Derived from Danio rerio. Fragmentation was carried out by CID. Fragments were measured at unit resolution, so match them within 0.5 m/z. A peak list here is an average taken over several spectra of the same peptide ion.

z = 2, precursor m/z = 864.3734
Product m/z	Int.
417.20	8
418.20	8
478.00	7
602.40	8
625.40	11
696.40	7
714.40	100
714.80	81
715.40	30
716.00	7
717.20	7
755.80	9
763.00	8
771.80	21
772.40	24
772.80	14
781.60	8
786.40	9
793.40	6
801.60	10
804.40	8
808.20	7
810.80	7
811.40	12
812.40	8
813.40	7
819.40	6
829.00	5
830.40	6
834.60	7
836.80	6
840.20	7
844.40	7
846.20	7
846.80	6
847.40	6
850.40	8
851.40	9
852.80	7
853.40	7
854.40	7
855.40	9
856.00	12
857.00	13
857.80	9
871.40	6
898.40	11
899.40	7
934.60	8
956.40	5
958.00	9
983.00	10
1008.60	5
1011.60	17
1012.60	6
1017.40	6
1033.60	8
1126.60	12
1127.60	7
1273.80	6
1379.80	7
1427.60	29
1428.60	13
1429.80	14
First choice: NADPGFDLSDAFESDK (99%)
Chemical formula: C74H106N18O30
Monoisotopic mass: 1726.7322 Da
Matched intensity: 35%
Bonds covered: 9 of 15
Order taken from the database: N1-D3, P4-G5, F12-E13, S14-K16
Ions assigned: b6+ 602.40 | y5+ 625.40 | y6+ 696.40 | y13++ 714.40 | y7-H2O+ 793.40 | y7+ 811.40 | b8+ 830.40 | prec-H2O++ 855.40 | y8+ 898.40 | y9+ 1011.60 | y9+ iso1 1012.60 | y10+ 1126.60 | y10+ iso1 1127.60 | y11+ 1273.80 | b13+ 1379.80 | y13+ 1427.60 | y13+ iso1 1428.60